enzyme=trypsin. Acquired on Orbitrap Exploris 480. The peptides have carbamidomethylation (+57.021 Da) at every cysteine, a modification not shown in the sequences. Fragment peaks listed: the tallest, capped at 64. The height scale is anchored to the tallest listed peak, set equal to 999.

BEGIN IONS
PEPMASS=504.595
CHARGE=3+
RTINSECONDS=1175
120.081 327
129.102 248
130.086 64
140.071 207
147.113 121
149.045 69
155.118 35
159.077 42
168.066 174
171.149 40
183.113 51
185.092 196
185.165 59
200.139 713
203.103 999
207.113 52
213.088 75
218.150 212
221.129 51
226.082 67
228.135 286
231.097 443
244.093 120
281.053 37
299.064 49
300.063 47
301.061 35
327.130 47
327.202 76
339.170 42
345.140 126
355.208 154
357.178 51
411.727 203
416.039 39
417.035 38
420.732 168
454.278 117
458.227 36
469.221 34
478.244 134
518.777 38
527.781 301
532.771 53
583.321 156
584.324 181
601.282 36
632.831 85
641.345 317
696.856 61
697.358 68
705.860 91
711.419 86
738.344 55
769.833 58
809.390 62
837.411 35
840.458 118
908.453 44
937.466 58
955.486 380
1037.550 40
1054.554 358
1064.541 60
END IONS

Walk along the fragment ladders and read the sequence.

With a charge of 3+, the precursor at m/z 504.595 amounts to 1510.763 Da as a neutral molecule.

y-ion ladder, read starting at the C-terminus, from H2O plus a proton (19.018):
y1 147.113: +128.095 = K
y2 218.150: +71.037 = A
y3 355.208: +137.058 = H
y4 454.278: +99.070 = V
y5 583.321: +129.043 = E
y6 711.419: +128.098 = K
y7 840.458: +129.039 = E
y8 955.486: +115.028 = D
y9 1054.554: +99.068 = V
From the last y ion to the whole peptide (MH+): 457.22 = a gap that this step does not resolve

In the b series, reading runs from the N-terminus and begins at a proton (1.007):
b2 231.097: +230.090 = possibly E + T, or M + V
b3 345.140: +114.043 = N
b4 458.227: +113.087 = L/I

Sequence with mass gaps: [230.090]NLVDEKEVHAK. L = Leu or Ile.

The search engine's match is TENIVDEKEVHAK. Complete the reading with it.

Gap 230.090 -> TE (230.090)
Total: 1510.763 Da calculated, 1510.763 Da from the precursor.

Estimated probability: 0.99
Assignments:
129.102 y1-H2O
130.086 y1-NH3
147.113 y1
200.139 y2-H2O
203.103 a2
213.088 b2-H2O
218.150 y2
226.082 internal-EN-H2O
228.135 internal-NI
231.097 b2
244.093 internal-EN
327.130 b3-H2O
327.202 internal-NIV
339.170 internal-ENI-H2O
345.140 b3
355.208 y3
357.178 internal-ENI
411.727 y7-H2O 2+
420.732 y7 2+
454.278 y4
458.227 b4
478.244 y8 2+
518.777 y9-H2O 2+
527.781 y9 2+
583.321 y5
584.324 y10 2+
632.831 y11-NH3 2+
641.345 y11 2+
696.856 y12-H2O 2+
697.358 y12-NH3 2+
705.860 y12 2+
711.419 y6
840.458 y7
937.466 y8-H2O
955.486 y8
1054.554 y9